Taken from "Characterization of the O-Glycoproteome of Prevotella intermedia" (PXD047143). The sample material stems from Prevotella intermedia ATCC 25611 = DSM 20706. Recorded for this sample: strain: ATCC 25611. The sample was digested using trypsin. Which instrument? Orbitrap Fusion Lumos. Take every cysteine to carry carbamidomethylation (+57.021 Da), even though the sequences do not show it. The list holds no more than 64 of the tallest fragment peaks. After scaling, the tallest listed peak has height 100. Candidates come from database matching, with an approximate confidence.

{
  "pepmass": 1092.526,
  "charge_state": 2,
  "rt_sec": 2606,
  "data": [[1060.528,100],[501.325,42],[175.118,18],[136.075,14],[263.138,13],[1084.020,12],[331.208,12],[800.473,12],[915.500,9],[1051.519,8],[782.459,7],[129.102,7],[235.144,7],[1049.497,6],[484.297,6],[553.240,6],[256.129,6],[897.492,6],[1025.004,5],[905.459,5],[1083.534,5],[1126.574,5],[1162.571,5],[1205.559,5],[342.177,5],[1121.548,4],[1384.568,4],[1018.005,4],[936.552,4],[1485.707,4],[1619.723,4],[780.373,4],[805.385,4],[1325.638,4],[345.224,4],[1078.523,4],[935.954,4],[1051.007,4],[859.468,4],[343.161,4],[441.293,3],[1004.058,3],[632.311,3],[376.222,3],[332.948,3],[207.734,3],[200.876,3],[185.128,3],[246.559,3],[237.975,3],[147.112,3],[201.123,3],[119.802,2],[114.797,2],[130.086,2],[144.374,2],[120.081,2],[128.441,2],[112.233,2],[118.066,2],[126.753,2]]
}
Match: YFGGGAVQM[+15.9949]NIDDLADGIRR 90%
Modifications: oxidation on M9; Chemical formula: C93H146N28O31S; Bonds covered: 6 of 19; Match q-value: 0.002; Observed mass: 2183.037 Da; Order not shown by the fragments: Y1-A6, V7-Q8, M9-D12, L14-D16, G17-R19
Assigned peaks: 175.12 = y1 +R | 501.33 = y4 +GIR | 800.47 = y7 +LAD | 915.50 = y8 +D | 553.24 = b6 | 780.37 = b8 +VQ | 484.30 = y4-NH3 | 782.46 = y7-H2O | 897.49 = y8-H2O | 1126.57 = y10-NH3 | 1205.56 = b12-CH4SO | 1619.72 = b16-CH4SO | 1060.53 = precursor-CH4SO²⁺ | 1084.02 = precursor-NH3²⁺ | 343.16 = internal NID | 120.08 = F immonium | 136.08 = Y immonium